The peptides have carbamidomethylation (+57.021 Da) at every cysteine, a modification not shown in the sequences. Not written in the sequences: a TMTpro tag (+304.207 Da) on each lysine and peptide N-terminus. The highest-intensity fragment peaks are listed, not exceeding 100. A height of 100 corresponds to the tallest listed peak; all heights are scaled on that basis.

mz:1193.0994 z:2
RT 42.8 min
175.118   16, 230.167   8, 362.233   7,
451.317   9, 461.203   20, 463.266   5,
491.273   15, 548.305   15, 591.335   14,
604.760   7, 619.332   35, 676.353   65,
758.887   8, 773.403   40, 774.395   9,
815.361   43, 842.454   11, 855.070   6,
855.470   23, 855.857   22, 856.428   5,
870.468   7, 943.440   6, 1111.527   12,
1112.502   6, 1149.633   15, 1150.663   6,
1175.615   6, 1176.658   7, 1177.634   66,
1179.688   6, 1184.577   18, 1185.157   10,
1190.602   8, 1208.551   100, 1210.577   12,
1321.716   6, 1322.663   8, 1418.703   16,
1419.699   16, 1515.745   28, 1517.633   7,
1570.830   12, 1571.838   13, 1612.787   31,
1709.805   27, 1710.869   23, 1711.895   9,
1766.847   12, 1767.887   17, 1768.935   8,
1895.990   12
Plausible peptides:
  GEGAGPPPPLPPAQPGAEGGGDR [very strong]
Formula: C97[13C]7H162N28[15N]2O34
Theoretical neutral mass: 2384.2045 Da
Intensity explained: 67%
Precursor neutral mass: 2384.184 Da
Stretches of unproven order: P9-L10, P12-A13, P15-E18, G19-D22
Peak assignments: 175.118 -> y1, 362.233 -> b1, 461.203 -> y5, 491.273 -> b2, 548.305 -> b3, 591.335 -> a4, 619.332 -> b4, 676.353 -> b5, 773.403 -> b6, 815.361 -> y9, 870.468 -> b7, 943.440 -> y10, 1111.527 -> y12, 1177.634 -> b10, 1184.577 -> precursor-NH3(2+), 1208.551 -> y13, 1418.703 -> y15, 1419.699 -> y15 iso1, 1515.745 -> y16, 1570.830 -> b14, 1571.838 -> b14 iso1, 1612.787 -> y17, 1766.847 -> y19

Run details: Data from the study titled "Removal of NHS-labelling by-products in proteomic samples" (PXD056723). The study's record names Homo sapiens and Bos taurus. Sample conditions: strain: Expi293; material: cell line tryptic peptides; treatment: Tris quench. Digestion of the proteins employed trypsin. Note that the data were acquired on Orbitrap Ascend with HCD fragmentation.